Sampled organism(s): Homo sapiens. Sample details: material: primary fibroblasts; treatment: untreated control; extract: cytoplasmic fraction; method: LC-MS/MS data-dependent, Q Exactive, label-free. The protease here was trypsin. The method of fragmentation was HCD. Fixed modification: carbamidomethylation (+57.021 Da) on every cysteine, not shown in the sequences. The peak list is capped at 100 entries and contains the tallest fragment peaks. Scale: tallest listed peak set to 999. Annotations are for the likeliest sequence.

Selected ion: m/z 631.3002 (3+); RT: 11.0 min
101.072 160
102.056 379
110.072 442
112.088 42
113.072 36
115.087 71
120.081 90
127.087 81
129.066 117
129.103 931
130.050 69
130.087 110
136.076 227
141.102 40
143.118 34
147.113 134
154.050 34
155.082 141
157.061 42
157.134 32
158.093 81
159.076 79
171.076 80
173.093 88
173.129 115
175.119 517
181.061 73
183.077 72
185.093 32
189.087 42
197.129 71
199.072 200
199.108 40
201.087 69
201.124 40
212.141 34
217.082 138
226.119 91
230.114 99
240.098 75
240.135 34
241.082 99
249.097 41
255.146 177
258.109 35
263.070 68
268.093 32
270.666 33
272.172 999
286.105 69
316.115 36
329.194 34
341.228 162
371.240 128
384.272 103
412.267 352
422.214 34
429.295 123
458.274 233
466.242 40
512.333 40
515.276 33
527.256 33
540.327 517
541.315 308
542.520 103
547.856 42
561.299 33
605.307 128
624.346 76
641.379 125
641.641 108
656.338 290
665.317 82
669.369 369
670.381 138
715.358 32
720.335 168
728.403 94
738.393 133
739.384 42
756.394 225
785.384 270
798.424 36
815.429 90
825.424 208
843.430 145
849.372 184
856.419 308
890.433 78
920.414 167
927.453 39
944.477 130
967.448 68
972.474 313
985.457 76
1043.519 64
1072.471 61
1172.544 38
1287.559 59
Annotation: 101.07 is immonium Q; 102.06 is immonium E; 112.09 is immonium R-NH3; 127.09 is b2-NH3++; 158.09 is y1-NH3; 173.09 is int(EA-CO); 175.12 is y1; 183.08 is int(EA-H2O); 189.09 is int(ES-CO); 197.13 is int(VP); 199.07 is int(ES-H2O); 201.09 is int(EA); 217.08 is int(ES); 230.11 is int(QE-CO); 240.10 is int(QE-H2O); 255.15 is y2-NH3; 258.11 is int(QE); 263.07 is int(DM(ox)); 270.67 is b5++; 272.17 is y2; 316.12 is int(AED); 341.23 is b3; 371.24 is y3; 384.27 is a4; 412.27 is b4; 422.21 is b8++; 458.27 is y4; 512.33 is a5; 540.33 is b5; 605.31 is y5; 656.34 is y6-CH4SO; 669.37 is b6; 720.34 is y6; 728.40 is a7; 738.39 is b7-H2O; 739.38 is b7-NH3; 756.39 is b7; 785.38 is y7-CH4SO; 825.42 is b8-H2O; 843.43 is b8; 849.37 is y7; 856.42 is y8-CH4SO; 920.41 is y8; 944.48 is a9; 972.47 is b9; 985.46 is y9-CH4SO; 1043.52 is b10; 1172.54 is b11
ID: RLAAQESSEAEDM(ox)SVPR
Confidence in the match: confident, 99%
PTMs: oxidation on M13
Molecular formula: C75H126N24O31S
Error: +2.4 ppm
Explained intensity: 62%
Bond coverage: 14 of 16
Protein: WASH complex subunit 2C (WASHC2C, Q9Y4E1)
Species: Homo sapiens
Precursor neutral mass: 1890.879 Da
Order taken from the database: R1-A3